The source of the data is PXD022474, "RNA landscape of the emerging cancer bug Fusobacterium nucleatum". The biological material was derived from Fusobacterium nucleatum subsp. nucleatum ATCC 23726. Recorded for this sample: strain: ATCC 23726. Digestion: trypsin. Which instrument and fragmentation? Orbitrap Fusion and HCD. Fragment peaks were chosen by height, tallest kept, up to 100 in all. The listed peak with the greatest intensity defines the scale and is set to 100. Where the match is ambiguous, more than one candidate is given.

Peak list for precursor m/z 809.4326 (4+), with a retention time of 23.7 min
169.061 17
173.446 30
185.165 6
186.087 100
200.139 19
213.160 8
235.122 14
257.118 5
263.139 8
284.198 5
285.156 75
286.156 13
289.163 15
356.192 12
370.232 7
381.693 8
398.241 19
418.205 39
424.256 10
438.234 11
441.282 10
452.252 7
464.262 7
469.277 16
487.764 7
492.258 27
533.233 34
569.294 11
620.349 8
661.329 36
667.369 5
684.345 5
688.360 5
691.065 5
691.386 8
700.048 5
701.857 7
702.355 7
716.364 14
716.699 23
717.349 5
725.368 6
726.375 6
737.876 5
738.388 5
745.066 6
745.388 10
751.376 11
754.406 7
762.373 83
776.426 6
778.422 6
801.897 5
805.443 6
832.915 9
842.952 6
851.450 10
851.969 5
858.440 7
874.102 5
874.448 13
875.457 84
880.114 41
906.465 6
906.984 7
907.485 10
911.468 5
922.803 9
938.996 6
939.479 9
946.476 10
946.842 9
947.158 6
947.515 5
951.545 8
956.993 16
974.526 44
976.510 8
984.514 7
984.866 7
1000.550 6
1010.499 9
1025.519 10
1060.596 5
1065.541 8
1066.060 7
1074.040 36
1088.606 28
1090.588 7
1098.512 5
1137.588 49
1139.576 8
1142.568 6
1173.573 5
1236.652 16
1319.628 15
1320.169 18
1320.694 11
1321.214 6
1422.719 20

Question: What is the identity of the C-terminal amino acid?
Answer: Arginine, written R.

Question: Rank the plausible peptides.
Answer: GQVLAKPGSIHPHTNFKGEVYVLTKDEGGR (confidence 99%)

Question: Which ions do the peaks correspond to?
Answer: 169.061: b2-NH3, 185.165: internal-VL-CO, 186.087: b2, 200.139: internal-AK, 213.160: internal-VL, 263.139: internal-VY, 284.198: internal-VLA, 285.156: b3, 289.163: y3, 381.693: y7^2+, 398.241: b4, 418.205: y4, 438.234: y8^2+, 441.282: a5, 452.252: b5-NH3, 469.277: b5, 487.764: y9^2+, 492.258: internal-PGSIH, 533.233: y5, 569.294: y10^2+, 661.329: y6, 700.048: b20^3+, 716.364: y19^3+, 716.699: y19^3+ 13C, 725.368: internal-PHTNFK, 738.388: y27^4+, 754.406: b21^3+, 762.373: y7, 842.952: b16^2+, 858.440: y8-NH3, 875.457: y8, 880.114: y24^3+, 906.465: y16^2+, 906.984: b17^2+, 907.485: b17^2+ 13C, 922.803: y25^3+, 951.545: b10, 956.993: y17^2+, 974.526: y9, 1025.519: y18^2+, 1065.541: y19-NH3^2+, 1074.040: y19^2+, 1088.606: b11, 1137.588: y10, 1142.568: y20^2+, 1236.652: y11, 1422.719: y13